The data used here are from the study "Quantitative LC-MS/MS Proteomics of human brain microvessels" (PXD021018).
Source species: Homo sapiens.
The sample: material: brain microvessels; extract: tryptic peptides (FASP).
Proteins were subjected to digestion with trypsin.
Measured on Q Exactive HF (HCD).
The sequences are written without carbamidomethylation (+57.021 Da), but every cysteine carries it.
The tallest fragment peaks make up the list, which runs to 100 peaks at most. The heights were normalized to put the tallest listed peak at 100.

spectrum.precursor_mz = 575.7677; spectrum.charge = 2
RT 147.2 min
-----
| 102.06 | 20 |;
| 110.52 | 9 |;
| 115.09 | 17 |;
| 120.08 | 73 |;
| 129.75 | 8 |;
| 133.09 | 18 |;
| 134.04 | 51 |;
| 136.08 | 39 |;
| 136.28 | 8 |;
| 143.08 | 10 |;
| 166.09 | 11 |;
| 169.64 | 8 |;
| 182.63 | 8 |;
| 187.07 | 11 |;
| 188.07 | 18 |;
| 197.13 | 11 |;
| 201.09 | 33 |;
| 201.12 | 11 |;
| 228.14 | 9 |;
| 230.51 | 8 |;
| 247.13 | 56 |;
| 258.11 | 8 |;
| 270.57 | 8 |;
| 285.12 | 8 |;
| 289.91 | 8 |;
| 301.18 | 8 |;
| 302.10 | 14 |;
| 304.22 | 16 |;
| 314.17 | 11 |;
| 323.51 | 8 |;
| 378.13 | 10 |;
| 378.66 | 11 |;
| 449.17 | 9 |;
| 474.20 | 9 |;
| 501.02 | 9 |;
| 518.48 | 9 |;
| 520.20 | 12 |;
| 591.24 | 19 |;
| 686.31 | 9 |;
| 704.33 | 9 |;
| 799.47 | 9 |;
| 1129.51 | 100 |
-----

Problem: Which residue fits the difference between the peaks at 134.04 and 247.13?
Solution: Subtraction gives 113.09, which matches the residue mass of leucine or isoleucine (L/I) (113.08).

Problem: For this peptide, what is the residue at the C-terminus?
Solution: D = aspartate.

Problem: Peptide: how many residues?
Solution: Residues: 11.

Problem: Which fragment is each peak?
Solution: 134.04: y1 +D; 247.13: y2 +L; 143.08: b2 +AA; 520.20: b5 +FDD; 591.24: b6 +A; 704.33: b7 +I; 686.31: b7-18; 115.09: a2; 302.10: internal DDA; 314.17: internal IAE; 378.13: internal FDD; 449.17: internal AFDD; 102.06: immonium E; 120.08: immonium F

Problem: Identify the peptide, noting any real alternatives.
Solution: AAFDDAIAELD (0.99)